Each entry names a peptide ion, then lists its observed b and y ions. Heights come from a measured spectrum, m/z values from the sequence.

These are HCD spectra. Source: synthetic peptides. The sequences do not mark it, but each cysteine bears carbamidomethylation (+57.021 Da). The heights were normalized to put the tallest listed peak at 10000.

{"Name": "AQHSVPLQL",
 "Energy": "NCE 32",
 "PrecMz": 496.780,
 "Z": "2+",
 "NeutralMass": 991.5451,
 "peaks": [[132.102, 3257, "y1"], [200.103, 352, "b2"], [260.160, 2649, "y2"], [262.135, 158, "b5²⁺"], [310.661, 7783, "b6²⁺"], [337.162, 3320, "b3"], [367.203, 945, "b7²⁺"], [373.245, 257, "y3"], [424.194, 4165, "b4"], [431.233, 272, "b8²⁺"], [470.297, 1327, "y4"], [523.262, 10000, "b5"], [569.366, 109, "y5"], [620.315, 1971, "b6"], [733.399, 4453, "b7"], [861.458, 803, "b8"]]}

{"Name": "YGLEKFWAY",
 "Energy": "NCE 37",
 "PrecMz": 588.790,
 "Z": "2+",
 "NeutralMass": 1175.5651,
 "peaks": [[182.081, 10000, "y1"], [221.092, 4116, "b2"], [253.118, 2385, "y2"], [439.198, 542, "y3"], [463.219, 1003, "b4"], [498.253, 271, "b8²⁺"], [586.266, 166, "y4"], [714.361, 1090, "y5"], [738.382, 1591, "b6"], [843.404, 662, "y6"], [924.461, 624, "b7"], [956.488, 129, "y7"], [995.499, 623, "b8"], [1013.509, 491, "y8"]]}

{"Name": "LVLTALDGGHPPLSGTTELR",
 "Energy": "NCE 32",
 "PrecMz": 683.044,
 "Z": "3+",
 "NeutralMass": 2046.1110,
 "peaks": [[175.119, 574, "y1"], [213.160, 6436, "b2"], [288.203, 1427, "y2"], [326.244, 657, "b3"], [382.201, 57, "y7²⁺"], [417.246, 81, "y3"], [427.292, 351, "b4"], [487.269, 350, "y9²⁺"], [498.329, 301, "b5"], [518.293, 131, "y4"], [535.796, 4292, "y10²⁺"], [604.325, 667, "y11²⁺"], [619.341, 81, "y5"], [632.836, 133, "y12²⁺"], [661.347, 2556, "y13²⁺"], [676.362, 495, "y6"], [718.860, 1854, "y14²⁺"], [763.394, 712, "y7"], [775.402, 2844, "y15²⁺"], [810.921, 3645, "y16²⁺"], [861.444, 4675, "y17²⁺"], [876.479, 225, "y8"], [917.987, 5366, "y18²⁺"], [967.521, 378, "y19²⁺"], [973.531, 1714, "y9"], [1070.584, 10000, "y10"], [1207.643, 228, "y11"], [1264.664, 59, "y12"], [1321.686, 224, "y13"], [1436.713, 307, "y14"], [1549.797, 46, "y15"]]}

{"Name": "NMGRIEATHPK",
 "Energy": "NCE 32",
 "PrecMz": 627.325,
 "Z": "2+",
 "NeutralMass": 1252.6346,
 "peaks": [[147.113, 1495, "y1"], [244.166, 10000, "y2"], [246.091, 179, "b2"], [381.224, 352, "y3"], [459.213, 187, "b4"], [505.745, 1331, "b9²⁺"], [553.309, 289, "y5"], [554.272, 258, "b10²⁺"], [570.303, 143, "y10²⁺"], [572.297, 222, "b5"], [682.352, 147, "y6"], [701.340, 748, "b6"], [772.377, 378, "b7"], [795.436, 176, "y7"], [873.425, 2178, "b8"], [1008.559, 130, "y9"], [1010.484, 8135, "b9"]]}

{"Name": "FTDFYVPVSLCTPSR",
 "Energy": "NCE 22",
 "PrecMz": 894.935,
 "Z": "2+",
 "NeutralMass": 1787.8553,
 "peaks": [[175.119, 31, "y1"], [249.123, 174, "b2"], [359.204, 349, "y3"], [364.150, 685, "b3"], [460.251, 202, "y4"], [508.763, 238, "y9²⁺"], [511.219, 473, "b4"], [558.298, 173, "y10²⁺"], [620.282, 299, "y5"], [674.282, 1284, "b5"], [713.363, 41, "y12²⁺"], [733.366, 235, "y6"], [770.877, 26, "y13²⁺"], [773.350, 2571, "b6"], [820.398, 519, "y7"], [821.401, 172, "y14²⁺"], [870.403, 69, "b7"], [919.467, 150, "y8"], [969.472, 142, "b8"], [1016.519, 10000, "y9"], [1056.504, 49, "b9"], [1115.588, 1476, "y10"], [1169.588, 37, "b10"], [1278.651, 597, "y11"], [1329.618, 28, "b11"], [1425.719, 107, "y12"], [1430.666, 42, "b12"], [1540.746, 113, "y13"]]}

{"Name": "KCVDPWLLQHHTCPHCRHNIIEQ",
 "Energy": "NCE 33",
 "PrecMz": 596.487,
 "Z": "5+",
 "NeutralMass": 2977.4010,
 "peaks": [[147.076, 10000, "y1"], [252.118, 204, "b4²⁺"], [276.119, 975, "y2"], [289.133, 985, "b2"], [300.644, 103, "b5²⁺"], [388.201, 1708, "b3"], [389.203, 479, "y3"], [393.684, 952, "b6²⁺"], [450.226, 304, "b7²⁺"], [503.228, 4558, "b4"], [506.768, 134, "b8²⁺"], [522.242, 159, "y12³⁺"], [559.266, 434, "b13³⁺"], [570.797, 132, "b9²⁺"], [600.281, 1962, "b5"], [637.303, 1069, "b15³⁺"], [652.320, 201, "y10²⁺"], [693.995, 445, "y16³⁺"], [707.856, 177, "b11²⁺"], [731.690, 742, "y17³⁺"], [758.380, 266, "b12²⁺"], [782.859, 465, "y12²⁺"], [786.360, 1968, "b6"], [788.367, 778, "b18³⁺"], [826.381, 996, "b19³⁺"], [838.395, 377, "b13²⁺"], [851.388, 557, "y13²⁺"], [864.076, 453, "b20³⁺"], [864.410, 487, "y20³⁺"], [899.444, 513, "b7"], [919.918, 250, "y14²⁺"], [1012.528, 186, "b8"]]}

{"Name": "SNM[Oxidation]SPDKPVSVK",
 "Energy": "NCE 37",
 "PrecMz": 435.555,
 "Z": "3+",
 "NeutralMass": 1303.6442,
 "peaks": [[147.113, 7480, "y1"], [202.082, 1960, "b2"], [246.181, 1298, "y2"], [265.171, 1007, "y5²⁺"], [333.213, 4375, "y3"], [349.118, 746, "b3"], [386.732, 626, "y7²⁺"], [432.282, 2074, "y4"], [435.258, 4148, "y8²⁺"], [478.774, 591, "y9²⁺"], [529.334, 10000, "y5"], [552.292, 499, "y10²⁺"], [657.429, 2771, "y6"], [772.456, 2256, "y7"], [869.509, 2245, "y8"], [956.541, 732, "y9"]]}

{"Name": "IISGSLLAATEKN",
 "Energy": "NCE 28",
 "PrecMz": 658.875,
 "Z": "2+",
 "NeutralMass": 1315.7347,
 "peaks": [[133.061, 570, "y1"], [227.175, 8018, "b2"], [261.156, 988, "y2"], [314.207, 1141, "b3"], [371.229, 235, "b4"], [373.706, 14, "y7²⁺"], [390.198, 626, "y3"], [458.261, 1207, "b5"], [473.764, 28, "y9²⁺"], [491.246, 1293, "y4"], [502.275, 40, "y10²⁺"], [545.791, 283, "y11²⁺"], [562.283, 1484, "y5"], [571.345, 826, "b6"], [592.848, 48, "b12²⁺"], [602.333, 397, "y12²⁺"], [633.320, 2257, "y6"], [684.429, 275, "b7"], [746.404, 1520, "y7"], [755.466, 187, "b8"], [826.503, 128, "b9"], [859.488, 638, "y8"], [927.551, 49, "b10"], [946.520, 485, "y9"], [1003.542, 1164, "y10"], [1056.594, 58, "b11"], [1090.574, 10000, "y11"], [1203.658, 614, "y12"]]}

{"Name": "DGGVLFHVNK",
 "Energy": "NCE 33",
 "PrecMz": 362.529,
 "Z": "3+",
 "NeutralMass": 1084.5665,
 "peaks": [[147.113, 6113, "y1"], [173.056, 3672, "b2"], [230.077, 1741, "b3"], [249.145, 4719, "y4²⁺"], [261.156, 6567, "y2"], [322.679, 5542, "y5²⁺"], [360.224, 6382, "y3"], [379.221, 3721, "y6²⁺"], [497.283, 10000, "y4"], [644.352, 5732, "y5"], [757.436, 2659, "y6"]]}

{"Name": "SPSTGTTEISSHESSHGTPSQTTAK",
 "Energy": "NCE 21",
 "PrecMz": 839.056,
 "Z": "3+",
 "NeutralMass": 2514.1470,
 "peaks": [[185.092, 3911, "b2"], [373.172, 2140, "b4"], [732.389, 2107, "y7"], [777.861, 2637, "y15²⁺"], [813.356, 4883, "b16²⁺"], [821.377, 10000, "y16²⁺"], [877.919, 3535, "y17²⁺"], [890.458, 1951, "y9"], [892.390, 4778, "b18²⁺"], [942.440, 2898, "y18²⁺"], [992.964, 6562, "y19²⁺"], [1043.488, 3596, "y20²⁺"], [1071.999, 9648, "y21²⁺"], [1122.522, 4280, "y22²⁺"], [1166.038, 5991, "y23²⁺"]]}